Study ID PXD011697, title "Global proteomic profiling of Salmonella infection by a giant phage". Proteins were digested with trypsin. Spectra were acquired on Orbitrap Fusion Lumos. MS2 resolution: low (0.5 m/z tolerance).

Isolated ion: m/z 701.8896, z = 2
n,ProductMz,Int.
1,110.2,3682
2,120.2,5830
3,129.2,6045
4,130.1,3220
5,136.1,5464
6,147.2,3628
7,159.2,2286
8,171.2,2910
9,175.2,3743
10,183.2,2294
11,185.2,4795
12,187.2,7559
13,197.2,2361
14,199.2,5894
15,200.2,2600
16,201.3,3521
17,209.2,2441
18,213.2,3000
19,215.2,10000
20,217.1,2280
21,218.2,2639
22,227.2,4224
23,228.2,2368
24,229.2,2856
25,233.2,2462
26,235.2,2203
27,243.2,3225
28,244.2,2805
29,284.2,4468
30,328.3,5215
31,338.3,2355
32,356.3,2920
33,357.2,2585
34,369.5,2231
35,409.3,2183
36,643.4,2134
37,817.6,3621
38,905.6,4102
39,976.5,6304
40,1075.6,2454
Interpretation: TLLVAYVDMLHK - very high, 99%
Mods: none | Elemental formula: C65H107N15O17S | Explained intensity: 45%
Peak labels:
147.2,y1
284.2,y2
905.6,y7
976.5,y8
1075.6,y9
215.2,b2
328.3,b3
129.2,y1-H2O
197.2,b2-H2O
409.3,b4-H2O
187.2,a2
643.4,y5 or b6-H2O
110.2,imm H
136.1,imm Y